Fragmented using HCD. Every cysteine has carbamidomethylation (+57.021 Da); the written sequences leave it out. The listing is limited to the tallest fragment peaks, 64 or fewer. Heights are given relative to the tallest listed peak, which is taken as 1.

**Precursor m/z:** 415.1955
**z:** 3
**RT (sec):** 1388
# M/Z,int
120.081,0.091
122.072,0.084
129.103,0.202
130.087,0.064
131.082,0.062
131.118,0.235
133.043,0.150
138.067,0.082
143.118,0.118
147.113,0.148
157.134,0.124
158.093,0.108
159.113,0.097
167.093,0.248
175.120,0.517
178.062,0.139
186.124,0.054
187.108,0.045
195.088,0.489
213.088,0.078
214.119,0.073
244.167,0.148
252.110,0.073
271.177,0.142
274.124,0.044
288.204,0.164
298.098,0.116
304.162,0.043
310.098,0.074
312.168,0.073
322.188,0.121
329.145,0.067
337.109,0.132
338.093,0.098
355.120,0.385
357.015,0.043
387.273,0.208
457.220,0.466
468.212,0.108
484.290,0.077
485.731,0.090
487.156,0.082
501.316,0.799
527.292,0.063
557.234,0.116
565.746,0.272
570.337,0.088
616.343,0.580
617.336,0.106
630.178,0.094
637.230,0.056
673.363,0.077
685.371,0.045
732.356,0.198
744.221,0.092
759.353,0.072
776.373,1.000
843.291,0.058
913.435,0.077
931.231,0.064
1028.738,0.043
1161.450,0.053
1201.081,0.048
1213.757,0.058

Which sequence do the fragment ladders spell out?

The neutral mass calculated from the precursor m/z 415.1955 and charge 3+ is 1242.565 Da.

y series, C-terminal end first, starting from the mass of water plus a proton (19.018):
y1 175.120: +156.102 = R
y2 288.204: +113.084 = L/I
y3 387.273: +99.069 = V
y4 501.316: +114.043 = N
y5 616.343: +115.027 = tentatively D
y6 776.373: +160.030 = C(+57.02)
y7 913.435: +137.062 = H
MH+ - last y ion: 330.14 = an unread stretch

Combined: {330.14}HC{115.027}NVLR. These steps give only the mass of each gap. L is written for L/I.

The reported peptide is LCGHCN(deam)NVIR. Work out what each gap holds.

The gap of 330.14 is LC(cam)G, calculated 330.136.
The gap of 115.027 is N(deam), calculated 115.027.
Whole peptide: calculated 1242.560 Da, measured 1242.565.

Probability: 99%
Marked peaks:
y6: 776.373
y4: 501.316
y5: 616.343
y1: 175.120
int(GH): 195.088
y7++: 457.220
int(CGH): 355.120
y9++: 565.746
int(GH-CO): 167.093
y3: 387.273
y2: 288.204
imm(C(cam)): 133.043
y2-NH3: 271.177
y9-NH3++: 557.234
int(HC): 298.098
y1-NH3: 158.093
y8++: 485.731
y7: 913.435
y4-NH3: 484.290
int(NV): 214.119
y6-NH3: 759.353
int(N(deam)NV): 329.145
int(NV-CO): 186.124
b2: 274.124